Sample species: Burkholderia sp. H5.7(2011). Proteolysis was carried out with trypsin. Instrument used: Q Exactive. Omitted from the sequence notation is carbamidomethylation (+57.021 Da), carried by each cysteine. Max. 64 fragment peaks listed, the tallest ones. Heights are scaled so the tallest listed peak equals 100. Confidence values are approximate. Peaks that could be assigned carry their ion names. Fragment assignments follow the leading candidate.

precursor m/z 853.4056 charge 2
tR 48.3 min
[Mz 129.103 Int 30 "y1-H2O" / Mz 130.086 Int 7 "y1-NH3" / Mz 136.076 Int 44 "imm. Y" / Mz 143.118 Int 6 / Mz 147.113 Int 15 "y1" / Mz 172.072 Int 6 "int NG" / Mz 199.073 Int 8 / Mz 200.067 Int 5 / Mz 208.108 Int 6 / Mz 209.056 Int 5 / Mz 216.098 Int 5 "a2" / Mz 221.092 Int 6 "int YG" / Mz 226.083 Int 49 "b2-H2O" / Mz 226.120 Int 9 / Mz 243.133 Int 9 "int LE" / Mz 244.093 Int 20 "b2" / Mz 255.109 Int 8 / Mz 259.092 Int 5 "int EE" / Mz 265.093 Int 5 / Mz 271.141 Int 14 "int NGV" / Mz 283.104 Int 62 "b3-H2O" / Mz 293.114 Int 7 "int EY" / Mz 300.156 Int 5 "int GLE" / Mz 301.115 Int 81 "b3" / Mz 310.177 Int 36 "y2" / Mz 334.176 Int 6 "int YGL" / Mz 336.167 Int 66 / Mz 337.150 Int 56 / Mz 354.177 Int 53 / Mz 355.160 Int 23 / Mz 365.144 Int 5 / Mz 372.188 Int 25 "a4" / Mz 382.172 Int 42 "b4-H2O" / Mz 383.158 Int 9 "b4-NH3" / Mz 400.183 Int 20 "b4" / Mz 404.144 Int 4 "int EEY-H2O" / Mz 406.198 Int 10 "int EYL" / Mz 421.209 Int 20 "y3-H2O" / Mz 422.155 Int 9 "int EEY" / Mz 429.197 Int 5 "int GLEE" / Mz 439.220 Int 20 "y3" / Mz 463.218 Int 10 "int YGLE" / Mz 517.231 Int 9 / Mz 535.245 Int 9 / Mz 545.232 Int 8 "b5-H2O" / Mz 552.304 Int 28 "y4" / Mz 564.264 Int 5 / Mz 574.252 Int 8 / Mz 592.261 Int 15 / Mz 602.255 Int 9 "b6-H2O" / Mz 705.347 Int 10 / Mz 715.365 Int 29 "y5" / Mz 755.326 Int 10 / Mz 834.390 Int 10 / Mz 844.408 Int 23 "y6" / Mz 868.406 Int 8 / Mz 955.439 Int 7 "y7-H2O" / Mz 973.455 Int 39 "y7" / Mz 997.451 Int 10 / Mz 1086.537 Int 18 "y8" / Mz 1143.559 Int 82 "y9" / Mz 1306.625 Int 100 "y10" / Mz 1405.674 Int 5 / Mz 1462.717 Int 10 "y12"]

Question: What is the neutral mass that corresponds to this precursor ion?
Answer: The expression (m/z − 1.00728) × 2 evaluates to 1704.797 Da.

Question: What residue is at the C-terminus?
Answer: Lysine, K.

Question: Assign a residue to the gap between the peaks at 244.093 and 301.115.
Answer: For a gap of 57.022, the match is glycine (G), with residue mass 57.021.

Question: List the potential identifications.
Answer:
* ENGVYGLEEYLEYK (99%)

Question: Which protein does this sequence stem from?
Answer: Aldehyde dehydrogenase family protein (E3D37_14000, A0AAX2RT81, Burkholderia cepacia), residues 455 to 468; it is shared, with other genes numbering 22.

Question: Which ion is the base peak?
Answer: The ion observed at m/z 1306.625 is y10. It represents the last 10 residues (YGLEEYLEYK), charge 1+.

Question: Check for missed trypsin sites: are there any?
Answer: No site was missed.

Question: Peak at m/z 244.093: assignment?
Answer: For m/z 244.093, the assignment is b2: the first 2 residues (EN), charge 1+.